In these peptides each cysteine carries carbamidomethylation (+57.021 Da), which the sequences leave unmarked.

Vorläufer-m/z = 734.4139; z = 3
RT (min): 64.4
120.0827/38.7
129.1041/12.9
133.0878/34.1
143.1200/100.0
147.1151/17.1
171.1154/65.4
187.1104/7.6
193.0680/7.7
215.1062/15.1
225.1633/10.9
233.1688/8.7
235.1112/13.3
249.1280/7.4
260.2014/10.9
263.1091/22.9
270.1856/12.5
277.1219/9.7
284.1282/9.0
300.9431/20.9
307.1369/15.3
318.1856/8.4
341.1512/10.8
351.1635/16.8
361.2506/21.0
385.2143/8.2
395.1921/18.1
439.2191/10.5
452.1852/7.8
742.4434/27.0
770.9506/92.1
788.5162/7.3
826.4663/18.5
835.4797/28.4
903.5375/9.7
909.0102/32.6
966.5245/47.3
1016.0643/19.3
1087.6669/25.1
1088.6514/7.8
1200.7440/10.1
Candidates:
1. GIVDFEGPADIALDKWITLK (99%)
Modifications: none
Monoisotopic mass: 2200.1780 Da
Bond coverage: 13 of 19
Peak identities:
143.1200  a2
770.9506  y14++
171.1154  b2
966.5245  y17++
120.0827  Imm-F
909.0102  y16++
835.4797  y15++
742.4434  y13++
1087.6669  y9
263.1091  int(DF)
361.2506  y3
1016.0643  y18++
826.4663  y15-H2O++
147.1151  y1
215.1062  int(VD)
235.1112  int(DF-CO)
129.1041  y1-H2O
270.1856  b3
260.2014  y2
341.1512  int(GPAD)
1200.7440  y10
277.1219  int(FE)
903.5375  y7
284.1282  int(EGP)
385.2143  b4
187.1104  int(VD-CO)
249.1280  int(FE-CO)
788.5162  y6

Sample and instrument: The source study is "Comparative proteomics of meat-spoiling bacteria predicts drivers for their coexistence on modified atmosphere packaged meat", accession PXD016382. Sample details: material: bacterial cells; medium: meat simulation medium; time: exponential growth phase. Peptides were produced with trypsin as the protease. Acquired on Q Exactive HF-X with HCD.